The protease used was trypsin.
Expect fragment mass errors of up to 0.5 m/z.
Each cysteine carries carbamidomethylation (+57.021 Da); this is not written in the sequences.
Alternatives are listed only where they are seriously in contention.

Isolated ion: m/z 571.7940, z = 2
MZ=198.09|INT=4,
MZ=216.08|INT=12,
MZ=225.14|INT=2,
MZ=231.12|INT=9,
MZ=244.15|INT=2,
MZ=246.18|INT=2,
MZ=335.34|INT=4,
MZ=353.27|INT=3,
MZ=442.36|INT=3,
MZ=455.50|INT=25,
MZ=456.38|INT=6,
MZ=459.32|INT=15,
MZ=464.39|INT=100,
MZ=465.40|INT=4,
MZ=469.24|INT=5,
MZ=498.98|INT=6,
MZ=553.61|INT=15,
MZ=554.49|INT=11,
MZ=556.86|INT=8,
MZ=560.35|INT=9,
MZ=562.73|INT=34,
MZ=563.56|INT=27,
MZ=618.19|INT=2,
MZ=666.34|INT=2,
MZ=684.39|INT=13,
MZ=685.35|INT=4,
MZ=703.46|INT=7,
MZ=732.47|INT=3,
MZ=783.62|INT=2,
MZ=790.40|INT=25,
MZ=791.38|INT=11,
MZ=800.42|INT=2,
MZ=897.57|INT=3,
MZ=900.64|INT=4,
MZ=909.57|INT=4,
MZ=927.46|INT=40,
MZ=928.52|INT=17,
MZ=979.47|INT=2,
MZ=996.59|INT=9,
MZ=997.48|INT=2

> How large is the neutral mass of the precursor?
1141.573 Da, the result of (m/z minus 1.00728) times 2.

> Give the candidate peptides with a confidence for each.
SKHSEDVNVK
Posterior probability: 99%

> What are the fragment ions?
246.18: y2, 459.32: y4, 703.46: y6, 790.40: y7, 927.46: y8, 464.39: y8^2, 216.08: b2, 353.27: b3, 684.39: b6, 897.57: b8, 996.59: b9, 498.98: b9^2, 442.36: y4-17, 909.57: y8-18, 455.50: y8-18^2, 198.09: b2-18, 335.34: b3-18, 666.34: b6-18, 979.47: b9-17, 562.73: parent-18^2, 791.38: y7 13C, 928.52: y8 13C, 997.48: b9 13C

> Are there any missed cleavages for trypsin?
1 missed, following K2.

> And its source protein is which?
Monocarboxylate transporter 2 (SLC16A7, O60669), residues 454 to 463.

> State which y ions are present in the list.
y2, y4, y6, y7 and y8.